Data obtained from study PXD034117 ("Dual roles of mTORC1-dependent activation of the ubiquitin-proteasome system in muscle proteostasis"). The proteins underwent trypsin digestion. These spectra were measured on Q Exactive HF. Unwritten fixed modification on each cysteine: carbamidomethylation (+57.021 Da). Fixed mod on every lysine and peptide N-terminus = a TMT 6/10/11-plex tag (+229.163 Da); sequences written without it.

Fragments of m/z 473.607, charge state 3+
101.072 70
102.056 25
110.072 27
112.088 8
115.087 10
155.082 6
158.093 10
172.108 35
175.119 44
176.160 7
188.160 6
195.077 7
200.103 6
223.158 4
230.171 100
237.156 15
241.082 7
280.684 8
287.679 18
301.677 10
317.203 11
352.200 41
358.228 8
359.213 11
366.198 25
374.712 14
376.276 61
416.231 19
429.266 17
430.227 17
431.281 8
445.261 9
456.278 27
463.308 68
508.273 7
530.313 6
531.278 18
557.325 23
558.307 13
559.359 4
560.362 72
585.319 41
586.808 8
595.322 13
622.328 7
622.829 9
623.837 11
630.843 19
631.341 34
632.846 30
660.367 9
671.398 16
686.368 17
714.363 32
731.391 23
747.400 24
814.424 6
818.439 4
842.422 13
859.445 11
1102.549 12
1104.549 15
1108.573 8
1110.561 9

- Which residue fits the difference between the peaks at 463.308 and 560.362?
  Gap 97.054: proline (P), residue mass 97.053.

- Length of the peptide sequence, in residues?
  Residues: 8.

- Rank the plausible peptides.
  1. SREEQPSK - 99%

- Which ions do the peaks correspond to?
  {"Q immonium": 101.072, "E immonium": 102.056, "R-NH3 immonium": 112.088, "tag ion": 230.171, "b2²⁺": 237.156, "y3²⁺": 280.684, "b3²⁺": 301.677, "b1": 317.203, "b4²⁺": 366.198, "y1": 376.276, "b5²⁺": 430.227, "b2-NH3": 456.278, "y2": 463.308, "y3": 560.362, "b3-NH3": 585.319, "y4-NH3": 671.398, "b4-NH3": 714.363, "b4": 731.391, "b5-NH3": 842.422, "b5": 859.445}

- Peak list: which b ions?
  b1, b2, b3, b4 and b5.